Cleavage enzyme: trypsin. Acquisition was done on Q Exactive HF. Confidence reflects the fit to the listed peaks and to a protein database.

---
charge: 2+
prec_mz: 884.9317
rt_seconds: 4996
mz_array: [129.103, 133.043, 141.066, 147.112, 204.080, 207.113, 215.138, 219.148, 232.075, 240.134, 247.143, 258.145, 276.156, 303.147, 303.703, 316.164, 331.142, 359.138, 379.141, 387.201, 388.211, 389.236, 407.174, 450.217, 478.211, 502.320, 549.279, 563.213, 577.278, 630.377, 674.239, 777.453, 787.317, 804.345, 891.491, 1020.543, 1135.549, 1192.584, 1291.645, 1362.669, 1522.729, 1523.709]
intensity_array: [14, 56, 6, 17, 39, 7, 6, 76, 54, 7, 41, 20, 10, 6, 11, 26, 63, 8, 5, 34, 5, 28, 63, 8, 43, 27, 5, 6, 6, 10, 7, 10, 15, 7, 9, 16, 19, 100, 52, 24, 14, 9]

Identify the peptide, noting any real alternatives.
FVC(+57.02)AVGDENFQILEK - 99%

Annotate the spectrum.
129.103,y1-18
133.043,imm C(cam)
147.112,y1
204.080,internal-C(+57.02)A-28
219.148,a2
232.075,internal-C(+57.02)A
247.143,b2
258.145,y2-18
276.156,y2
331.142,internal-VC(+57.02)A
389.236,y3
407.174,b3
450.217,a4
478.211,b4
502.320,y4
577.278,b5
630.377,y5
777.453,y6
891.491,y7
1020.543,y8
1135.549,y9
1192.584,y10
1291.645,y11
1362.669,y12
1522.729,y13

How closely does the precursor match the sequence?
A theoretical m/z of 884.9324 puts the error at -0.7 ppm.

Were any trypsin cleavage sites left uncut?
The peptide contains none.

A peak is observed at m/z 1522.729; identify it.
m/z 1522.729 is assigned as y13, that is, the last 13 residues (CAVGDENFQILEK), charge 1+.

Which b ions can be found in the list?
b2, b3, b4 and b5.